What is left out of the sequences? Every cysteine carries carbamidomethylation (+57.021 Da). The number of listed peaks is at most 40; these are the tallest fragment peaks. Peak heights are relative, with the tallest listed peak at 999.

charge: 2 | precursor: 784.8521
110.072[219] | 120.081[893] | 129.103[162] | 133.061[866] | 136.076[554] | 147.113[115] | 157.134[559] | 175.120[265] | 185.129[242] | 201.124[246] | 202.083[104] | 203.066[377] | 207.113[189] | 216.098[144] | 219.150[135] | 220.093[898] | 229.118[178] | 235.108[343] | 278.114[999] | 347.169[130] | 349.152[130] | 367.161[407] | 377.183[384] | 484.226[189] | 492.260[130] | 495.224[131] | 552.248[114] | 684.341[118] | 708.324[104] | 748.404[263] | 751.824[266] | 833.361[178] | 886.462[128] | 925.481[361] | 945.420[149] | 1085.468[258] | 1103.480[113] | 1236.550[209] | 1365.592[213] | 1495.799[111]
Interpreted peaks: 133.061: y1 +N | 220.093: y2 +S | 367.161: y3 +F | 278.114: b2 +YN | 377.183: b3 +V | 1103.480: b10 | 202.083: y2-H2O | 203.066: y2-NH3 | 349.152: y3-H2O | 1085.468: b10-H2O | 207.113: internal FS-CO | 235.108: internal FS | 120.081: F immonium | 136.076: Y immonium
Proposed peptide: YNVYGYTGQGVFSN
Assignment confidence: confident, 99%
Chemical formula: C72H97N17O23 | Mass error: -3.0 ppm | Intensity explained: 56% | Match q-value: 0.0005

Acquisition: Sample details: organism: Gallus gallus; fraction: high-pH fraction 7. Proteins were subjected to digestion with trypsin. Acquisition: HCD on Q Exactive.